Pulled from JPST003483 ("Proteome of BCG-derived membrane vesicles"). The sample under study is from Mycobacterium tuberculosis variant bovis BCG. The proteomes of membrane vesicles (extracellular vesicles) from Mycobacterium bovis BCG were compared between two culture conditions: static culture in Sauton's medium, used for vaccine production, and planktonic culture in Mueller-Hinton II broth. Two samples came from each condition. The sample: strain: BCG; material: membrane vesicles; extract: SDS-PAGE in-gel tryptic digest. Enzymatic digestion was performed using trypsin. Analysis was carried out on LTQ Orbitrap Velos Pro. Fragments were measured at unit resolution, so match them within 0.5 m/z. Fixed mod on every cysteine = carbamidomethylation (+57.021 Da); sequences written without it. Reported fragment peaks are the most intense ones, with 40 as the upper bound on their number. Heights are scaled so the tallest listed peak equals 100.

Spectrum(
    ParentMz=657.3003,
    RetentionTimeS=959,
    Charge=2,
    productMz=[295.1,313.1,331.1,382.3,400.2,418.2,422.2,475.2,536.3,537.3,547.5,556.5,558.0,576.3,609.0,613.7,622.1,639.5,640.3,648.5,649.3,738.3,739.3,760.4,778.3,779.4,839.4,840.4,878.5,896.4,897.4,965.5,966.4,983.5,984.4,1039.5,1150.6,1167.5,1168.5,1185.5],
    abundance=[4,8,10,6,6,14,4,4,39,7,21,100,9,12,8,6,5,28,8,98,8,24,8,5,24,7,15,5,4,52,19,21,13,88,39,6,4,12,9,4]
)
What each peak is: 313.1: b3-H2O | 331.1: b3 | 400.2: b4-H2O | 418.2: b4 | 422.2: y3 | 475.2: b5 | 536.3: y4 | 537.3: y4 13C | 547.5: y10-H2O^2 | 556.5: y10^2 | 576.3: b6 | 613.7: y11^2 | 648.5: p-H2O^2 | 738.3: y6 | 739.3: y6 13C | 760.4: b8-H2O | 778.3: b8 | 779.4: b8 13C | 839.4: y7 | 840.4: y7 13C | 878.5: y8-H2O | 896.4: y8 | 897.4: y8 13C | 965.5: y9-H2O | 983.5: y9 | 984.4: y9 13C | 1039.5: b10 | 1150.6: b11-NH3 | 1167.5: b11 | 1168.5: b11 13C
Likeliest peptide: SDKSGTSDNFQK - near certain, 99%
Theoretical neutral mass: 1312.5895 Da
Mass error: -2.6 ppm
Explained intensity: 88%
Backbone bonds with an ion: 10 of 11
Neutral mass: 1312.586 Da
Order not fixed by the main ion series: S7-D8